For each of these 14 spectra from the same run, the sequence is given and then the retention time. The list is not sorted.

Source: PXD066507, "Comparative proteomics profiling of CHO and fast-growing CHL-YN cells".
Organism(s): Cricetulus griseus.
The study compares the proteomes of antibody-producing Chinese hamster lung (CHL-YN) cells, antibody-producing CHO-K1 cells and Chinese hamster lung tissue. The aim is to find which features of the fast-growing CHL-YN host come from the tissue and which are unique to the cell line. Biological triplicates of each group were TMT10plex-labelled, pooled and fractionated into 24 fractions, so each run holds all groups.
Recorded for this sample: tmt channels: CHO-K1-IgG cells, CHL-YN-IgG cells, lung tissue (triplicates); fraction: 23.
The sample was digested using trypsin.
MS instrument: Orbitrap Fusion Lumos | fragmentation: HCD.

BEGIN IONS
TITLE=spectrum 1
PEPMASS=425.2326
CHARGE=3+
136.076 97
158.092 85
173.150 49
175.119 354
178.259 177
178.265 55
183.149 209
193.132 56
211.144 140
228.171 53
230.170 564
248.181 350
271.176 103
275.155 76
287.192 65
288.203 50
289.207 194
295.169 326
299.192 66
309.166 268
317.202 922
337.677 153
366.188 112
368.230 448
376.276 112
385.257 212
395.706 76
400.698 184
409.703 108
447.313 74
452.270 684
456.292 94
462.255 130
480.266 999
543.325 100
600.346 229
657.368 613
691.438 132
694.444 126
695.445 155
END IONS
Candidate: [+229.1629]-SYHGGSAPLR (99%)
Ion assignments: 175.119 y1, 288.203 y2, 385.257 y3, 193.132 y3++, 456.292 y4, 543.325 y5, 600.346 y6, 657.368 y7, 317.202 b1, 480.266 b2, 309.166 b3++, 337.677 b4++, 366.188 b5++, 409.703 b6++, 158.092 y1-NH3, 271.176 y2-NH3, 368.230 y3-NH3, 462.255 b2-H2O, 400.698 b6-H2O++, 289.207 a1, 452.270 a2, 183.149 internal PL-CO, 211.144 internal PL, 136.076 immonium Y, 230.170 intact tag
Recorded at 25.1 min

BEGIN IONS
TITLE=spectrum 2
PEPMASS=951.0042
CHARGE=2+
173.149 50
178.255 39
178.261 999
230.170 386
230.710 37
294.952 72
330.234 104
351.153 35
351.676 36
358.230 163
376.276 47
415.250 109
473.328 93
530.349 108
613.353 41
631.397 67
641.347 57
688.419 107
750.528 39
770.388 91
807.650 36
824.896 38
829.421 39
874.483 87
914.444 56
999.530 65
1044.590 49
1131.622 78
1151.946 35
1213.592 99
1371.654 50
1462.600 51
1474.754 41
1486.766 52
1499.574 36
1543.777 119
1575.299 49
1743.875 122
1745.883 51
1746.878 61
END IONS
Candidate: [+229.1629]-QGPEESGLGEGTGPK[+229.1629] (99%)
Ion assignments: 376.276 y1, 473.328 y2, 530.349 y3, 631.397 y4, 688.419 y5, 874.483 y7, 1044.590 y9, 1131.622 y10, 1486.766 y13, 1543.777 y14, 358.230 b1, 415.250 b2, 641.347 b4, 770.388 b5, 914.444 b7, 1213.592 b10, 1371.654 b12, 330.234 a1, 613.353 a4, 230.170 intact tag
Recorded at 39.2 min

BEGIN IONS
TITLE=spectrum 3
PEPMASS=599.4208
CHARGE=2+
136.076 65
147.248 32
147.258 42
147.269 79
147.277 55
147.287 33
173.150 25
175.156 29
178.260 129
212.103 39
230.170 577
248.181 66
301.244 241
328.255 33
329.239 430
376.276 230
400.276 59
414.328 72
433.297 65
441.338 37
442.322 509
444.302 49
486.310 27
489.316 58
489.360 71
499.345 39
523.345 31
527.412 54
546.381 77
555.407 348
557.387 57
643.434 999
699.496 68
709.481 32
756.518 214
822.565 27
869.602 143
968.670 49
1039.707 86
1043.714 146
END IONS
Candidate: [+229.1629]-VILPGLK[+229.1629] (99%)
Ion assignments: 376.276 y1, 489.360 y2, 546.381 y3, 643.434 y4, 756.518 y5, 869.602 y6, 329.239 b1, 442.322 b2, 555.407 b3, 709.481 b5, 822.565 b6, 301.244 a1, 414.328 a2, 527.412 a3, 230.170 intact tag
Recorded at 63.6 min

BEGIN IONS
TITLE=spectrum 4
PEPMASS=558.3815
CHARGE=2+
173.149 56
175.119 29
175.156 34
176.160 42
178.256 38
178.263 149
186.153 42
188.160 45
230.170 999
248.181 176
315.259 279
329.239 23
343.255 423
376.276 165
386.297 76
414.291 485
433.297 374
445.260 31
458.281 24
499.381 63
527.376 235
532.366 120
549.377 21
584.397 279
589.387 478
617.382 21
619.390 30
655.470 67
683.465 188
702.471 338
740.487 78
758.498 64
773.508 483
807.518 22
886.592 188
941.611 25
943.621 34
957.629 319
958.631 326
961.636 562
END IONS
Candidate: [+229.1629]-LALGVGK[+229.1629] (99%)
Ion assignments: 376.276 y1, 433.297 y2, 532.366 y3, 589.387 y4, 702.471 y5, 773.508 y6, 343.255 b1, 414.291 b2, 527.376 b3, 584.397 b4, 683.465 b5, 740.487 b6, 315.259 a1, 386.297 a2, 499.381 a3, 655.470 a5, 549.377 precursor-H2O++, 230.170 intact tag
Recorded at 54.6 min

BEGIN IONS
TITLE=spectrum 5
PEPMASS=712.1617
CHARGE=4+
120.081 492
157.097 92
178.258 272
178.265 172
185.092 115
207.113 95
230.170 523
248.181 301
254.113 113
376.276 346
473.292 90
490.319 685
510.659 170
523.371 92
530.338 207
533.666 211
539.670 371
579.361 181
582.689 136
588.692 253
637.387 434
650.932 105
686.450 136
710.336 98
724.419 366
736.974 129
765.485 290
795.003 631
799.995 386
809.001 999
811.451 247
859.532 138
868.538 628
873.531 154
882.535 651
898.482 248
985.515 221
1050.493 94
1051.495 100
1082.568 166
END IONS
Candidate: [+229.1629]-TK[+229.1629]K[+229.1629]PTGATGSFPSSSSFNK[+229.1629] (99%)
Ion assignments: 376.276 y1, 490.319 y2, 637.387 y3, 724.419 y4, 811.451 y5, 898.482 y6, 985.515 y7, 1082.568 y8, 523.371 b3++, 650.932 b6++, 686.450 b7++, 736.974 b8++, 765.485 b9++, 510.659 b9+++, 809.001 b10++, 539.670 b10+++, 882.535 b11++, 588.692 b11+++, 473.292 y2-NH3, 799.995 b10-H2O++, 873.531 b11-H2O++, 157.097 internal PS-CO, 185.092 internal PS, 120.081 immonium F, 230.170 intact tag
Recorded at 45.8 min

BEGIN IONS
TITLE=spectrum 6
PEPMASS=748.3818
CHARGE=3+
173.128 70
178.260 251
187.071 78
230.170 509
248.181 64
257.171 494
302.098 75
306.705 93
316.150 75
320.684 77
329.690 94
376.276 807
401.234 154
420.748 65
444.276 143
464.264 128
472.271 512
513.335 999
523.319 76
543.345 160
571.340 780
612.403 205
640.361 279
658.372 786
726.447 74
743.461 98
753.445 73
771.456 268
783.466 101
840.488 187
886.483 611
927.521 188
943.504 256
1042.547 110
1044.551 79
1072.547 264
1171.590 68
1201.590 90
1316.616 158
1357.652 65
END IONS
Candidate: [+229.1629]-GNAVSIDGEEDSGGNVHK[+229.1629] (99%)
Ion assignments: 376.276 y1, 513.335 y2, 257.171 y2++, 612.403 y3, 306.705 y3++, 726.447 y4, 783.466 y5, 840.488 y6, 420.748 y6++, 927.521 y7, 464.264 y7++, 1042.547 y8, 1171.590 y9, 1357.652 y11, 401.234 b2, 472.271 b3, 571.340 b4, 658.372 b5, 771.456 b6, 886.483 b7, 943.504 b8, 1072.547 b9, 1201.590 b10, 1316.616 b11, 640.361 b5-H2O, 753.445 b6-H2O, 444.276 a3, 543.345 a4, 743.461 a6, 1044.551 a9, 187.071 internal GE, 302.098 internal DGE, 316.150 internal SID, 230.170 intact tag
Recorded at 38.3 min

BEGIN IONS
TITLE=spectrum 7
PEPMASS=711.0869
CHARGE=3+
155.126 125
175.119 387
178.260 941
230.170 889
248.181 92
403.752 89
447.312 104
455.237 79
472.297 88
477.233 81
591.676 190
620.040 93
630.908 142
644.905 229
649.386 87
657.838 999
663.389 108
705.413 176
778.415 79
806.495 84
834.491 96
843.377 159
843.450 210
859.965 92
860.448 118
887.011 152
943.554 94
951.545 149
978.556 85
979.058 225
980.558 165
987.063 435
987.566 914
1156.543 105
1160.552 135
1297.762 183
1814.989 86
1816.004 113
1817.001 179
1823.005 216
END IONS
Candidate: [+229.1629]-SC[+57.0215]K[+229.1629]PK[+229.1629]PIC[+57.0215]NLAR (99%)
Ion assignments: 175.119 y1, 843.450 y7, 1297.762 y9, 649.386 y9++, 477.233 b2, 834.491 b3, 644.905 b5++, 887.011 b9++, 943.554 b10++, 806.495 a3, 705.413 precursor-NH3+++, 230.170 intact tag
Recorded at 38.3 min

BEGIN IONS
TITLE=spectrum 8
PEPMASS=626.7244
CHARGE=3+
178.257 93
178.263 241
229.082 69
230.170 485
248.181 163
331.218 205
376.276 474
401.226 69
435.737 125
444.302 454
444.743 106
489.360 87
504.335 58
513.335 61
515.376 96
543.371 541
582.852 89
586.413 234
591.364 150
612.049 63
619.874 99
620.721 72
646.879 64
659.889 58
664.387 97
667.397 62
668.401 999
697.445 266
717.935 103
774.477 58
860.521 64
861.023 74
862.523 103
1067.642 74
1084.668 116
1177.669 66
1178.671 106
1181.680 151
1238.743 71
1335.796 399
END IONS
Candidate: [+229.1629]-TLVPGPPGSTRPLK[+229.1629] (99%)
Ion assignments: 376.276 y1, 489.360 y2, 586.413 y3, 1084.668 y8, 591.364 y9++, 1238.743 y10, 619.874 y10++, 1335.796 y11, 668.401 y11++, 717.935 y12++, 774.477 y13++, 331.218 b1, 444.302 b2, 543.371 b3, 697.445 b5, 646.879 b11++, 1067.642 y8-NH3, 582.852 y9-NH3++, 659.889 y11-NH3++, 515.376 a3, 620.721 precursor-H2O+++, 230.170 intact tag
Recorded at 48.6 min

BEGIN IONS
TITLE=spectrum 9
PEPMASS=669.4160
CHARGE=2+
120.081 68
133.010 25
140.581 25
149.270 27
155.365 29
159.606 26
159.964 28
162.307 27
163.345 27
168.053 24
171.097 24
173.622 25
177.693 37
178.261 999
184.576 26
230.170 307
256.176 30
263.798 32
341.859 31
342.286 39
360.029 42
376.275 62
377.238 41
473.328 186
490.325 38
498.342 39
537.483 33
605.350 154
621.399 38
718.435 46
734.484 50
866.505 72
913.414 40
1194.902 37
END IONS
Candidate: [+229.1629]-FLDIFPK[+229.1629] (99%)
Ion assignments: 376.275 y1, 473.328 y2, 377.238 b1, 490.325 b2, 605.350 b3, 718.435 b4, 120.081 immonium F, 230.170 intact tag
Recorded at 75.2 min

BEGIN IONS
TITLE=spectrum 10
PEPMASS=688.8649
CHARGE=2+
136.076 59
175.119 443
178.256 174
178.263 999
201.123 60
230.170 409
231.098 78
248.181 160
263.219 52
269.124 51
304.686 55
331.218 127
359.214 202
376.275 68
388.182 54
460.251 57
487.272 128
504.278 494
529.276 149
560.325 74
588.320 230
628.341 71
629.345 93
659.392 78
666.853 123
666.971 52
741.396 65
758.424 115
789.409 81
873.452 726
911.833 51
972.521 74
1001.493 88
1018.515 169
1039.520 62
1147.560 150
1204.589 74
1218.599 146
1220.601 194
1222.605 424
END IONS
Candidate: [+229.1629]-EQTVADVTER (99%)
Ion assignments: 175.119 y1, 504.278 y4, 789.409 y7, 1018.515 y9, 359.214 b1, 487.272 b2, 588.320 b3, 758.424 b5, 873.452 b6, 972.521 b7, 388.182 y3-NH3, 1001.493 y9-NH3, 741.396 b5-NH3, 331.218 a1, 560.325 a3, 201.123 internal TV, 231.098 internal TE, 230.170 intact tag
Recorded at 36.9 min

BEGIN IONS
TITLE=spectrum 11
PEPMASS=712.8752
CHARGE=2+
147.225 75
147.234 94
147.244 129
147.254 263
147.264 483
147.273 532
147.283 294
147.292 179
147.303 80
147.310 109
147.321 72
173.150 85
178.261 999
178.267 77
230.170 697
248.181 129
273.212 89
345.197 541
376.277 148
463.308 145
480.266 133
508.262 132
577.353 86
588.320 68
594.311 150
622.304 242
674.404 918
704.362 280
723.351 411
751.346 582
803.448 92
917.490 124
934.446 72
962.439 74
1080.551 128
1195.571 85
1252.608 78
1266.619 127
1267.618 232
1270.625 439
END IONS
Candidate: [+229.1629]-DYNEPNSK[+229.1629] (99%)
Ion assignments: 376.277 y1, 463.308 y2, 577.353 y3, 674.404 y4, 803.448 y5, 917.490 y6, 1080.551 y7, 345.197 b1, 508.262 b2, 622.304 b3, 751.346 b4, 962.439 b6, 480.266 a2, 594.311 a3, 723.351 a4, 934.446 a6, 704.362 precursor-NH3++, 230.170 intact tag
Recorded at 30.5 min

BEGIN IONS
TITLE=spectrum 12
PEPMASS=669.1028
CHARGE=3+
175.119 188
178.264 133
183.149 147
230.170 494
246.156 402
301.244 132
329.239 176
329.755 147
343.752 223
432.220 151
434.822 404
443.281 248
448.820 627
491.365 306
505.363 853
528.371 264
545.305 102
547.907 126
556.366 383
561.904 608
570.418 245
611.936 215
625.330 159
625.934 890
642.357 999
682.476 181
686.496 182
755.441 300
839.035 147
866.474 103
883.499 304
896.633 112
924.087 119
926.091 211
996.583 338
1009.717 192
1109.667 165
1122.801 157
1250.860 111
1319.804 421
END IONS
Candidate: [+229.1629]-VK[+229.1629]PLLLQLPIGEAR (99%)
Ion assignments: 175.119 y1, 246.156 y2, 432.220 y4, 545.305 y5, 642.357 y6, 755.441 y7, 883.499 y8, 996.583 y9, 1109.667 y10, 1319.804 y12, 839.035 y13++, 329.239 b1, 686.496 b2, 343.752 b2++, 896.633 b4, 448.820 b4++, 1009.717 b5, 505.363 b5++, 1122.801 b6, 561.904 b6++, 1250.860 b7, 625.934 b7++, 682.476 b8++, 625.330 y6-NH3, 866.474 y8-NH3, 301.244 a1, 230.170 intact tag
Recorded at 68.8 min

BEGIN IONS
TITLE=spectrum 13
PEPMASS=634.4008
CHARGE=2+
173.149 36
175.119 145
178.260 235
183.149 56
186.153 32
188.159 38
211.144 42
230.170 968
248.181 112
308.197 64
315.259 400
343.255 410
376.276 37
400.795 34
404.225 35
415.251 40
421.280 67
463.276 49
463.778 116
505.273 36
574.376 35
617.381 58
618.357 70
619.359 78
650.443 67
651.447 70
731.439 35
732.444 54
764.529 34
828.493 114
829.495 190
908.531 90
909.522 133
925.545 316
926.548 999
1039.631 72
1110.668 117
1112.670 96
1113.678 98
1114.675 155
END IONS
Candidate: [+229.1629]-LPPILTSAAR (99%)
Ion assignments: 175.119 y1, 404.225 y4, 505.273 y5, 618.357 y6, 731.439 y7, 828.493 y8, 925.545 y9, 463.276 y9++, 343.255 b1, 650.443 b4, 315.259 a1, 308.197 internal PPI, 421.280 internal PPIL, 230.170 intact tag
Recorded at 62.5 min

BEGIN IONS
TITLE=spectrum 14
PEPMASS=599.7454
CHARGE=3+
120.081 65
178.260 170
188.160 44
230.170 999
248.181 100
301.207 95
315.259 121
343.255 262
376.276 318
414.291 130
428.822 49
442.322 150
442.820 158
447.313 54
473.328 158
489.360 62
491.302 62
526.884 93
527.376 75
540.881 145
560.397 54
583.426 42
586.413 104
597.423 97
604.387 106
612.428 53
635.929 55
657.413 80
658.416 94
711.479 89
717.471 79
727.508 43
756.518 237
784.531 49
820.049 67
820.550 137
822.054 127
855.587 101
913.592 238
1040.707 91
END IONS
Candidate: [+229.1629]-AIIK[+229.1629]PVIIDK[+229.1629] (99%)
Ion assignments: 376.276 y1, 491.302 y2, 604.387 y3, 717.471 y4, 913.592 y6, 635.929 y7++, 301.207 b1, 414.291 b2, 527.376 b3, 442.820 b4++, 540.881 b6++, 597.423 b7++, 711.479 b9++, 230.170 intact tag
Recorded at 58.7 min